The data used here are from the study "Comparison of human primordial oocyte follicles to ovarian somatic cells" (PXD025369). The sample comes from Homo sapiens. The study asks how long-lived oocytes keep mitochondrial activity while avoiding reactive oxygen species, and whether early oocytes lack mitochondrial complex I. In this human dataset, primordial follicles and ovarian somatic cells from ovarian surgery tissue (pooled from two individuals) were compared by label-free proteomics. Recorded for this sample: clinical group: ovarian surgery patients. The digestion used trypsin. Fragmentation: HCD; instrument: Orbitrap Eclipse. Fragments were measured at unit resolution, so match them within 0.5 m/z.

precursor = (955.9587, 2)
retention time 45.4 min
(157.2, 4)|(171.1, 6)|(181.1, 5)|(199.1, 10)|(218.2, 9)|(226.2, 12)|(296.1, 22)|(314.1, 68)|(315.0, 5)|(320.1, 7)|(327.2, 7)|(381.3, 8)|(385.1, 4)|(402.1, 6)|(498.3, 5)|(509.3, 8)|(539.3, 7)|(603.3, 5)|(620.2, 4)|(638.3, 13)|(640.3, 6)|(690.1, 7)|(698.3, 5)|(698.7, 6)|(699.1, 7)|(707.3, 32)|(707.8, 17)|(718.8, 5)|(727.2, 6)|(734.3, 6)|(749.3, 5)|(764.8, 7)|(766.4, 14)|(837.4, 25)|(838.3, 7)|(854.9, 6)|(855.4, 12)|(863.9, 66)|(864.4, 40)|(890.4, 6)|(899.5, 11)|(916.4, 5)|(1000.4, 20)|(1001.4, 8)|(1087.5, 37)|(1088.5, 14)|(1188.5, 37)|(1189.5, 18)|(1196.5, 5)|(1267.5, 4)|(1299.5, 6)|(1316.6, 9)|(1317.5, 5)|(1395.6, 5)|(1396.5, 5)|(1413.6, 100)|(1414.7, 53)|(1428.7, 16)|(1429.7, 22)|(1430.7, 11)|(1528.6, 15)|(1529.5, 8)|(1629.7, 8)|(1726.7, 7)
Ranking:
- LAPTDPQTSYAQEQYAK, probability 0.99
Mods: none; Molecular formula: C84H127N21O30; Intensity explained: 63%; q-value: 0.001; Measured neutral mass: 1909.903 Da; Termini: one end was not made by the enzyme
Peak identities: {"157.2": "a2+", "218.2": "y2+", "381.3": "y3+", "498.3": "b5+", "509.3": "y4+", "620.2": "y5-H2O+", "638.3": "y5+", "698.3": "y12-H2O++", "707.3": "y12++", "749.3": "y6-NH3+", "764.8": "y13++", "766.4": "y6+", "837.4": "y7+", "838.3": "y7+ 13C", "854.9": "y15-H2O++", "863.9": "y15++", "890.4": "y16-H2O++", "899.5": "y16++", "1000.4": "y8+", "1001.4": "y8+ 13C", "1087.5": "y9+", "1088.5": "y9+ 13C", "1188.5": "y10+", "1189.5": "y10+ 13C", "1299.5": "y11-NH3+", "1316.6": "y11+", "1317.5": "y11+ 13C", "1395.6": "y12-H2O+", "1413.6": "y12+", "1414.7": "y12+ 13C", "1528.6": "y13+", "1529.5": "y13+ 13C", "1629.7": "y14+", "1726.7": "y15+"}